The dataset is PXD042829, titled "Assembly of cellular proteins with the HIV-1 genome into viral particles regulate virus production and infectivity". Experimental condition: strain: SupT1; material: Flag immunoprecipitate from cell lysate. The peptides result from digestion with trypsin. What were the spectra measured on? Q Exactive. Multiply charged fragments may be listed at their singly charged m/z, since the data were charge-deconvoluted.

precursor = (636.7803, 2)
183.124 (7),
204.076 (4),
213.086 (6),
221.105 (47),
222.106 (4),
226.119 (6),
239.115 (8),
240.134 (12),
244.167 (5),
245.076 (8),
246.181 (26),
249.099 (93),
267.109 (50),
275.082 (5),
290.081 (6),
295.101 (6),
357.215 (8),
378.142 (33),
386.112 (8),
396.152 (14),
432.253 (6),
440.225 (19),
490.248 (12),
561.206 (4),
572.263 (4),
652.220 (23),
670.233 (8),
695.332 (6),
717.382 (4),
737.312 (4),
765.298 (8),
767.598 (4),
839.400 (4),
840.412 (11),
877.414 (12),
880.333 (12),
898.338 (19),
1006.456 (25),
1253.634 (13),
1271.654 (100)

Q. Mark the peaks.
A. 246.181 is y2, 490.248 is y4, 717.382 is y6, 877.414 is y7, 1006.456 is y8, 572.263 is y9(2+), 267.109 is b2, 396.152 is b3, 670.233 is b5, 898.338 is b7, 357.215 is y3-H2O, 249.099 is b2-H2O, 378.142 is b3-H2O, 652.220 is b5-H2O, 765.298 is b6-H2O, 880.333 is b7-H2O, 239.115 is a2, 245.076 is int DE, 275.082 is int C[Carbamidomethyl]N, 290.081 is int EC[Carbamidomethyl]

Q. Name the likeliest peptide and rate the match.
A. EHEC[Carbamidomethyl]NIDEVK
Confidence: 99%

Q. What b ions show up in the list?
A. b2, b3, b5 and b7.